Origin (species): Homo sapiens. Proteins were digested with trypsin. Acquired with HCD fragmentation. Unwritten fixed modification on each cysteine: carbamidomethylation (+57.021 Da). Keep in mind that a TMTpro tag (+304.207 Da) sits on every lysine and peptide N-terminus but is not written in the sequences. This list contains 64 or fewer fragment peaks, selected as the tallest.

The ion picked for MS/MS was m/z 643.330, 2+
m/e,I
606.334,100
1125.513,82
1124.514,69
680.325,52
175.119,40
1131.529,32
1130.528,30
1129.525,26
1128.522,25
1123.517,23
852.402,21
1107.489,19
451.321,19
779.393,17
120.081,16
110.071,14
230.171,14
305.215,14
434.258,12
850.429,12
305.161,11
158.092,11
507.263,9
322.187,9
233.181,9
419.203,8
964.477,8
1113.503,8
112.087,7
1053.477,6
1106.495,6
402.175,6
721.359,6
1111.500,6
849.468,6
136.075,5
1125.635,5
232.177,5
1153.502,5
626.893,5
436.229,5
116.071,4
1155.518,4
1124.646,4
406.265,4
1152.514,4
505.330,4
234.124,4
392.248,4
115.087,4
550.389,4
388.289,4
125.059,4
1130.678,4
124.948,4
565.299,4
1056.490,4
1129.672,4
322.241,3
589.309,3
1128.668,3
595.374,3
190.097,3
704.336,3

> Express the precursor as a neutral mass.
By the relation M = (m/z − 1.00728) × 2, M is 1284.645 Da.

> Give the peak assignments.
  112.09 immonium R-NH3
  120.08 immonium F
  158.09 y1-NH3
  175.12 y1
  305.16 y2-NH3
  305.22 cleaved tag
  322.19 y2
  406.27 a1
  419.20 y3-NH3
  434.26 b1
  436.23 y3
  507.26 y4
  565.30 b2
  589.31 y5-NH3
  606.33 y5
  680.33 b3
  704.34 y6-NH3
  721.36 y6
  779.39 b4
  850.43 b5
  852.40 y7
  964.48 b6

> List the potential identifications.
EMDVANFR (0.99)

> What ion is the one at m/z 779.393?
The peak at m/z 779.393 comes from b4, that is, the first 4 residues (EMDV), charge 1+.

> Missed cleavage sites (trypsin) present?
None present.